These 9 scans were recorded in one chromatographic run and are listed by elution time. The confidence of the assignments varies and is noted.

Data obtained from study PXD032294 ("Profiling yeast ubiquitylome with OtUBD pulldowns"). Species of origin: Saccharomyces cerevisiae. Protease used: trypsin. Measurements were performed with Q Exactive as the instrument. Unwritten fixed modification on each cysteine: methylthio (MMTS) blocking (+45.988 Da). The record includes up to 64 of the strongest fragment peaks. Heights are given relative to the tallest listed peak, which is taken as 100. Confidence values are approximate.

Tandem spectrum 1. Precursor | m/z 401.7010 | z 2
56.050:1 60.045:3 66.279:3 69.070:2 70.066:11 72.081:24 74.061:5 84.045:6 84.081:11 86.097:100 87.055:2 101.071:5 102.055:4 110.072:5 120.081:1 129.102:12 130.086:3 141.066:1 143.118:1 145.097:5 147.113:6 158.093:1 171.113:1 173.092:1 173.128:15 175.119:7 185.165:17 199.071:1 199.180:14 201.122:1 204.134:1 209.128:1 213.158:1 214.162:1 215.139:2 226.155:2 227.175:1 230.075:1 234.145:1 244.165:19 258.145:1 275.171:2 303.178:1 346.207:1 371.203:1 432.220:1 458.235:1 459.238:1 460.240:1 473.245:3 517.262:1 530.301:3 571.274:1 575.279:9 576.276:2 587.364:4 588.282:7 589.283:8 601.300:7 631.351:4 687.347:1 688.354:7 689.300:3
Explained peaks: y1 +K (147.113), y2 +P (244.165), y5 +SAD (517.262), b2 +LG (171.113), y1-H2O (129.102), y1-NH3 (130.086), y2-H2O (226.155), a2 (143.118), a3 (258.145), imm S (60.045), imm P (70.066), imm K-NH3 (84.081), imm L/I (86.097)
Top candidate: LGDSADPK (80%)

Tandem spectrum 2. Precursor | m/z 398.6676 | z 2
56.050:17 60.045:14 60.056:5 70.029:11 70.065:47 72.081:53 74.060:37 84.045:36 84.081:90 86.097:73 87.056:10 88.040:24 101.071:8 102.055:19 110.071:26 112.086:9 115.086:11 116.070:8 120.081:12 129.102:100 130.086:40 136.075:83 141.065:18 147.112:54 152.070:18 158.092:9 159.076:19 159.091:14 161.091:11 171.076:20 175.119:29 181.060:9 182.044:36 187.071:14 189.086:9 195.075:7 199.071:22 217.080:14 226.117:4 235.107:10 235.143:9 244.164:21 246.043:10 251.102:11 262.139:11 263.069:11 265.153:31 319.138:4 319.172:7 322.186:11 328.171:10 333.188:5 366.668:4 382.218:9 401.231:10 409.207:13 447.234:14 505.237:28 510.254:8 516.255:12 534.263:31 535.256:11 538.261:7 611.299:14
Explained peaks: y1 +K (147.112), y2 +W (333.188), y4 +GG (447.234), y5 +S (534.263), b2 +DM(+15.99) (263.069), y1-H2O (129.102), y1-NH3 (130.086), y5-H2O (516.255), b2-CH4SO (199.071), a1 (88.040), precursor-CH4SO 2+ (366.668), imm S (60.045), imm K-NH3 (84.081), imm W (159.091)
Top candidate: DM(+15.99)SGGWK (70%)

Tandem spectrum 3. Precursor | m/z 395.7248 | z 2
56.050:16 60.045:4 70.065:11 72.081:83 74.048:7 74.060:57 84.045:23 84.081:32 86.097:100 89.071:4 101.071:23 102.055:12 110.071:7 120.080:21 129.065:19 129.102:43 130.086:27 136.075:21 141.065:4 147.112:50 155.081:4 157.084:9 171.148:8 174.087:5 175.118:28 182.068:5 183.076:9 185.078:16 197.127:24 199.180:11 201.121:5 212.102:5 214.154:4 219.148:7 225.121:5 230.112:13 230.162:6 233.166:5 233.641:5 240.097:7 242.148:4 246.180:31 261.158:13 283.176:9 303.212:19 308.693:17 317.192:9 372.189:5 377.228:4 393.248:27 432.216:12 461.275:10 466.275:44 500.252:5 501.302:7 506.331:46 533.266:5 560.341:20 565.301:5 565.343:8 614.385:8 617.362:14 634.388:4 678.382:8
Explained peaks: none
Top candidate: unknown

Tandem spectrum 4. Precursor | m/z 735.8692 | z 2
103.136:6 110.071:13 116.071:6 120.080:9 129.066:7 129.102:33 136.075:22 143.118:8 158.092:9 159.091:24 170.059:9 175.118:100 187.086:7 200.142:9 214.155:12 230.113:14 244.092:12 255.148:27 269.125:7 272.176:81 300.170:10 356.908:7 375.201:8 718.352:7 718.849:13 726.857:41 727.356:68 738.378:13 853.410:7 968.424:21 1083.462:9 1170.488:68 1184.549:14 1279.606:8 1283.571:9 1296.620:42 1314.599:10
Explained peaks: none
Top candidate: no peptide assigned

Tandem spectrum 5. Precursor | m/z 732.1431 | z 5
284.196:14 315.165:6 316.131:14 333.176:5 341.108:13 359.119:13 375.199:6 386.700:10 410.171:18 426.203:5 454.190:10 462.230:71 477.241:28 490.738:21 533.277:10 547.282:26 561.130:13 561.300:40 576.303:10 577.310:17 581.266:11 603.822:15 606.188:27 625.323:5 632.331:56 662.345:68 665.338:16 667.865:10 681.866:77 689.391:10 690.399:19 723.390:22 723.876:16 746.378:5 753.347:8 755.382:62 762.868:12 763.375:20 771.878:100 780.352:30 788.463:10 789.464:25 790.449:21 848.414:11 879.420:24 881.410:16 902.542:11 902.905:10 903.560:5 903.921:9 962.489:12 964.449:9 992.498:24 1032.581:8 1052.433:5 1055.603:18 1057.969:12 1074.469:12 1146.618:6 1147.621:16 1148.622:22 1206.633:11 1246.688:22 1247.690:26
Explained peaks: none
Top candidate: no confident match

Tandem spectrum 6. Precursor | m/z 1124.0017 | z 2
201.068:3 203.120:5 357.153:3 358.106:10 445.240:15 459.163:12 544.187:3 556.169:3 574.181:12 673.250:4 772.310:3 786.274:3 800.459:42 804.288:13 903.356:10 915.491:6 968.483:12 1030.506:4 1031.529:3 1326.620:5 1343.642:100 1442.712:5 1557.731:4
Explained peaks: none
Top candidate: none found

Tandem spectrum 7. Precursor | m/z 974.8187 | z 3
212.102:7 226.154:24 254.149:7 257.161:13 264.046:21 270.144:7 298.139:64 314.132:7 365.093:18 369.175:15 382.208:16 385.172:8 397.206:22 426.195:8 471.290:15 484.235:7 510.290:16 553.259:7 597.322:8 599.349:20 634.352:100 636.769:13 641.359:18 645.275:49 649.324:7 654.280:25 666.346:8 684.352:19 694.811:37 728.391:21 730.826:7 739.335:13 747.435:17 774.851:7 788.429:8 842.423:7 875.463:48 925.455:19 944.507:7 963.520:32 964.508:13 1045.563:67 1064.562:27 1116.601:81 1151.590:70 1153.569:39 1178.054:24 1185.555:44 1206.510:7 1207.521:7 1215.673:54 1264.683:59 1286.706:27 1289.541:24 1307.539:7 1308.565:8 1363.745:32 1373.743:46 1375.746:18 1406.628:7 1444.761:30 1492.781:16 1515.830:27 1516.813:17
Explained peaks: none
Top candidate: none found

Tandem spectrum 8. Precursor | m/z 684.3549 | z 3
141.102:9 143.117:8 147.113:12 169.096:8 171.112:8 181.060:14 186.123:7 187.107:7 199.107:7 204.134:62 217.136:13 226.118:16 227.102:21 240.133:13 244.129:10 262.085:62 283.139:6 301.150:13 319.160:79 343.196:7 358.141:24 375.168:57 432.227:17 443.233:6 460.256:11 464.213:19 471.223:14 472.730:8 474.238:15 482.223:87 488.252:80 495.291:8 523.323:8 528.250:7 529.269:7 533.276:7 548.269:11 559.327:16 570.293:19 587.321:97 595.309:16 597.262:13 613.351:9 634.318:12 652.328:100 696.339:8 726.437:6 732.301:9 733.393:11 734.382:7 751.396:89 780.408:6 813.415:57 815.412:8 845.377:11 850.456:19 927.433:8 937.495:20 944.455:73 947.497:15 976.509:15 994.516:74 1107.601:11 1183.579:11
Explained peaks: none
Top candidate: not identified

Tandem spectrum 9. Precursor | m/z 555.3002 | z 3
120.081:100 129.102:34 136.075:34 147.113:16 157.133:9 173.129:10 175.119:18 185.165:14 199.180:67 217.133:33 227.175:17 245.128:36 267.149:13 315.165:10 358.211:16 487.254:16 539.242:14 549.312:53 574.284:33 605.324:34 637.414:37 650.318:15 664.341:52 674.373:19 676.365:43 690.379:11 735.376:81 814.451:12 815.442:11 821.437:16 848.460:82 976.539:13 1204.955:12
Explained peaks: none
Top candidate: no confident match